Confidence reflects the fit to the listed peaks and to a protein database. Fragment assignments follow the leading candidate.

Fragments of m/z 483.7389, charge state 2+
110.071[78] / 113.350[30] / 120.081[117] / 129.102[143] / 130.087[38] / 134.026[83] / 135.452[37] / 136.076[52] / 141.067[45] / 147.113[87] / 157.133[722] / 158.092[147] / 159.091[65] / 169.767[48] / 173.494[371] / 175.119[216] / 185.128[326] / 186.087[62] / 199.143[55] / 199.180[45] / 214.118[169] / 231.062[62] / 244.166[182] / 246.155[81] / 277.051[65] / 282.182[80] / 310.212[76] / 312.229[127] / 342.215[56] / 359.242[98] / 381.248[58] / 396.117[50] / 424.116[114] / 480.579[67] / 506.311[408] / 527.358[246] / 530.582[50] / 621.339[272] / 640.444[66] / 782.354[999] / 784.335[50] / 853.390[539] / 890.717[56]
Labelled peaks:
| m/z | ion |
|---|---|
| 120.081 | immonium F |
| 157.133 | a2 |
| 158.092 | y1-NH3 |
| 175.119 | y1 |
| 185.128 | b2 |
| 246.155 | y2 |
| 277.051 | int C[Carboxymethyl]D |
| 342.215 | y3-NH3 |
| 359.242 | y3 |
| 424.116 | int C[Carboxymethyl]DF |
| 506.311 | y4 |
| 621.339 | y5 |
| 782.354 | y6 |
| 853.390 | y7 |
Candidate peptides:
- LAC[Carboxymethyl]DFLAR - 99%
Molecular formula: C42H67N11O13S
Mass error: -0.8 ppm
Explained intensity: 62%
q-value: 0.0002
Protein: pre-rRNA 2'-O-ribose RNA methyltransferase FTSJ3 (FTSJ3, Q8IY81)
Location: 143-150
Precursor neutral mass: 965.463 Da
Order not fixed by the main ion series: none

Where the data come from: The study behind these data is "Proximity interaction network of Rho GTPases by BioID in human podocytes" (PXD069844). In terms of species, the sample is from Homo sapiens. Conditions of this sample: material: immortalized podocytes, streptavidin pulldown. Protease used: trypsin. Spectra from Orbitrap Fusion.